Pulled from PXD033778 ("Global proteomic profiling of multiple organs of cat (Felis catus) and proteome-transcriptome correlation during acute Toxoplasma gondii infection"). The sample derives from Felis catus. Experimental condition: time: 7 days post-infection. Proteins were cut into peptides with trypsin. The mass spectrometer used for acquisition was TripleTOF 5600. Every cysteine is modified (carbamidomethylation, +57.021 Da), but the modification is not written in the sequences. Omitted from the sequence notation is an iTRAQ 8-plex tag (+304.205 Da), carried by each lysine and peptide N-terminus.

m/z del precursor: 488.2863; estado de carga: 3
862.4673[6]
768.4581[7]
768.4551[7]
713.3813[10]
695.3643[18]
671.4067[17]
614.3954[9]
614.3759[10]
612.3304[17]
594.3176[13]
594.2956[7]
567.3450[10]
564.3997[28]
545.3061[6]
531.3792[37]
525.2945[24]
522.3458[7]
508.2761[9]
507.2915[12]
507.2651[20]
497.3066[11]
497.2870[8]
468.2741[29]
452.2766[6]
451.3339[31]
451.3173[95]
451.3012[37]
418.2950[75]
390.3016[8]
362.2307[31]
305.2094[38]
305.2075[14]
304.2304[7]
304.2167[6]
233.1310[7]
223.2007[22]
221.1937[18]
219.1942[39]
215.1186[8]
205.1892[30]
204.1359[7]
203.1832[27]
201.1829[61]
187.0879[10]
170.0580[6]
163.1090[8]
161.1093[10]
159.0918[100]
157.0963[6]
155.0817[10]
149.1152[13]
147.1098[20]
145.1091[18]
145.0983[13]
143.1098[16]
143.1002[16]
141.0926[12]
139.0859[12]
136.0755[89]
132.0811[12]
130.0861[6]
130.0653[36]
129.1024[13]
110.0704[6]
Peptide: GYSTWLK - 0.99
PTMs: only the fixed ones
Calculated mass: 1461.8441 Da
Precursor error: -4.8 ppm
Matched intensity: 37%
Cleavages seen: 6 of 6
Source protein: FERM domain-containing protein (RDX, A0ABI7XKC6)
Taxon: Felis catus
Neutral mass: 1461.837 Da
Residues whose order the peaks leave open: none
Peak labels: imm(W) = 159.0918, y1 = 451.3173, imm(Y) = 136.0755, whole tag = 305.2094, b1 = 362.2307, y2 = 564.3997, b2 = 525.2945, b4-H2O = 695.3643, b3 = 612.3304, b3-H2O = 594.3176, b2-H2O = 507.2915, a2 = 497.3066, b4 = 713.3813